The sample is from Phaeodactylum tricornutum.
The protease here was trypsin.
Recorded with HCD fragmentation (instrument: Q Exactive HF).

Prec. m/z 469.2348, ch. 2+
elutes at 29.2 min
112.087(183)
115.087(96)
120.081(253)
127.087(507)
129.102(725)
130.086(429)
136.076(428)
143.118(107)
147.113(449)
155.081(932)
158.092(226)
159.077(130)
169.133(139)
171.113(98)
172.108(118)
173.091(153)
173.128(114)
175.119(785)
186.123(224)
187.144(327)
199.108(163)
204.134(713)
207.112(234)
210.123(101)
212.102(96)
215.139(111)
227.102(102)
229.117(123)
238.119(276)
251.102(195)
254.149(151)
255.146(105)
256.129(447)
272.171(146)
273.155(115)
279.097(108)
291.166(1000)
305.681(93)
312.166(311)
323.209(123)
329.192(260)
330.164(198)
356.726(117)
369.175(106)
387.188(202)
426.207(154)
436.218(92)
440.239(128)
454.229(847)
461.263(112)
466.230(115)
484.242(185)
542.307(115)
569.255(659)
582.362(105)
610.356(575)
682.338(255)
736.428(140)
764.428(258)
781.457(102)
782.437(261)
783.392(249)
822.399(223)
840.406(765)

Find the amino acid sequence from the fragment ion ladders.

The precursor, m/z 469.2348 with charge state 2+, has neutral mass 936.455 Da.

y-ion series, C-terminus onward, starting at 19.018 (water plus a proton):
y1 147.113: +128.095 = K
y2 204.134: +57.021 = G
y3 291.166: +87.032 = S
y4 454.229: +163.063 = Y
y5 569.255: +115.026 = D
y6 682.338: +113.083 = L/I
y7 783.392: +101.054 = T
y8 840.406: +57.014 = G
Gap between the last y ion and the whole peptide (MH+): 97.06 = P

The b series goes from the N-terminus, and its starting value is a proton (1.007):
b2 155.081: +154.074 = tentatively G + P, order unknown
b3 256.129: +101.048 = T
b5 484.242: +228.113 = tentatively D + L/I, or E + V, or M + P, order unknown

This spectrum was matched to PGTIDYSGK, which has a computed mass of 936.455 Da. Caveat: nothing in these steps tells L from I.

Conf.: secure
Ions assigned:
- 147.113: y1
- 204.134: y2
- 291.166: y3
- 454.229: y4
- 569.255: y5
- 682.338: y6
- 783.392: y7
- 840.406: y8
- 155.081: b2
- 256.129: b3
- 484.242: b5
- 129.102: y1-H2O
- 130.086: y1-NH3
- 186.123: y2-H2O
- 273.155: y3-H2O
- 436.218: y4-H2O
- 822.399: y8-H2O
- 238.119: b3-H2O
- 466.230: b5-H2O
- 127.087: a2
- 159.077: internal GT
- 187.144: internal TI-CO
- 215.139: internal TI
- 229.117: internal ID
- 251.102: internal YS
- 279.097: internal DY
- 330.164: internal TID
- 387.188: internal GTID
- 136.076: Imm-Y